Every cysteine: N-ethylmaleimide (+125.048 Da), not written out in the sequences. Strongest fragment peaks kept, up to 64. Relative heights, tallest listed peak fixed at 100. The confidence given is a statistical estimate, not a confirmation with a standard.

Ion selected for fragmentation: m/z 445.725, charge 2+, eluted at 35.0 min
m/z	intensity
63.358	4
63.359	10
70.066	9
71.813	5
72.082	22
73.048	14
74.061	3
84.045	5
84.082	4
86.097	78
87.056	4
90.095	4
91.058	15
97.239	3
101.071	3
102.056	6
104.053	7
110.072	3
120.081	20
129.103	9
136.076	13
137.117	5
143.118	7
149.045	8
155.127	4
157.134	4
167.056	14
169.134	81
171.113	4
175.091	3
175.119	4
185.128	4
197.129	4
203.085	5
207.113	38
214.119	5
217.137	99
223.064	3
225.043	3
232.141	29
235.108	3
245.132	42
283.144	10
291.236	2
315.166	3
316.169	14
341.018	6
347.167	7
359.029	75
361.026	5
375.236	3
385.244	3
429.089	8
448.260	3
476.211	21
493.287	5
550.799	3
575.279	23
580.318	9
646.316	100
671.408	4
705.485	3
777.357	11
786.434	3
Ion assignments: 72.082 -> imm(V) | 84.045 -> imm(E-H2O) | 86.097 -> imm(L/I) | 102.056 -> imm(E) | 104.053 -> imm(M) | 143.118 -> AV-CO internal | 171.113 -> AV internal | 175.091 -> MA-CO internal | 175.119 -> y1 | 203.085 -> MA internal | 217.137 -> a2 | 232.141 -> y2 | 245.132 -> b2 | 316.169 -> b3 | 347.167 -> y3 | 476.211 -> y4 | 575.279 -> y5 | 646.316 -> y6 | 777.357 -> y7
Assignment: LMAVEDGR (prob. 0.99)
Calculated monoisotopic mass: 889.4328 Da
Cleavages seen: 7 of 7
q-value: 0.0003
Source protein: Programmed cell death protein 4 (Pdcd4, Q9VY91)
Location: 59-66
Species: Drosophila melanogaster
Measured neutral mass: 889.435 Da
Residues the ladder does not order: none

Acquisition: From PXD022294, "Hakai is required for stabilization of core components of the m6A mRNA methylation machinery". organism=Drosophila melanogaster. Sample conditions: strain: S2R+; material: cells; silac mix: Hakai knockdown (heavy) vs lacZ control knockdown (light), forward. Digestion enzyme: trypsin. Peptides were fragmented with HCD and the spectra were recorded on Q Exactive Plus.